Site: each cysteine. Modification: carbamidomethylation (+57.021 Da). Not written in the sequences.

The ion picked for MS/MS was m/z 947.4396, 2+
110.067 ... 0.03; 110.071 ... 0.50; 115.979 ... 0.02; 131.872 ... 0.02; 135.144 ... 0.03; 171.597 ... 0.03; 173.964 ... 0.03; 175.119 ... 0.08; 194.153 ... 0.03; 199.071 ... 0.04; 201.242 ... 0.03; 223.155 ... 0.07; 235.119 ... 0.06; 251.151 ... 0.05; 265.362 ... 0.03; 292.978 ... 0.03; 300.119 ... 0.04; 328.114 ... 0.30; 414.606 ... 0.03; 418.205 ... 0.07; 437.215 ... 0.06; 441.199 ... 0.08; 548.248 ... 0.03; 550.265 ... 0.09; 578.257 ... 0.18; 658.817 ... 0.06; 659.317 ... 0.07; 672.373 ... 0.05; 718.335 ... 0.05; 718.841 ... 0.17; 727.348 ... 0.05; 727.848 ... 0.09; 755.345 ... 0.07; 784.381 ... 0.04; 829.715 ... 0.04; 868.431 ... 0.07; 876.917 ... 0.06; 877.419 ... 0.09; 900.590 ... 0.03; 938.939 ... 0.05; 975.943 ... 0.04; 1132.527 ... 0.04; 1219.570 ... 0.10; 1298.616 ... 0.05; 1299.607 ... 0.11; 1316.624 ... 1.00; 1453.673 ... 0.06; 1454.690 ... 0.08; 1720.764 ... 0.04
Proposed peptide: [Delta:H(2)C(2)]-DGELHPSTYLAHEAGDR (0.45); else [Delta:H(2)C(2)]-DGELHPSTYIAHEAGDR (0.45)
Neutral mass: 1892.865 Da
Explained peaks, assuming the first: 110.07: Imm-H | 175.12: y1 | 199.07: b2 | 223.16: LH-CO internal | 235.12: HP internal | 251.15: LH internal | 300.12: a3 | 328.11: b3 | 418.21: y4 | 437.22: GELH internal | 441.20: b4 | 550.27: a5 | 578.26: b5 | 658.82: y12(2+) | 659.32: y12(2+)+i | 718.34: y13-H2O(2+) | 727.35: y13(2+) | 727.85: y13(2+)+i | 755.35: y7 | 868.43: y8 | 876.92: y16(2+) | 877.42: y16(2+)+i | 1219.57: y11 | 1298.62: y12-H2O | 1299.61: y12-NH3 | 1316.62: y12 | 1453.67: y13

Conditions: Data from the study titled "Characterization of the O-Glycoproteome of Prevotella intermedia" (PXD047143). The sample was obtained from Prevotella intermedia ATCC 25611 = DSM 20706. The sample: strain: ATCC 25611. Protease used: trypsin. Mass spectrometer: Orbitrap Fusion Lumos.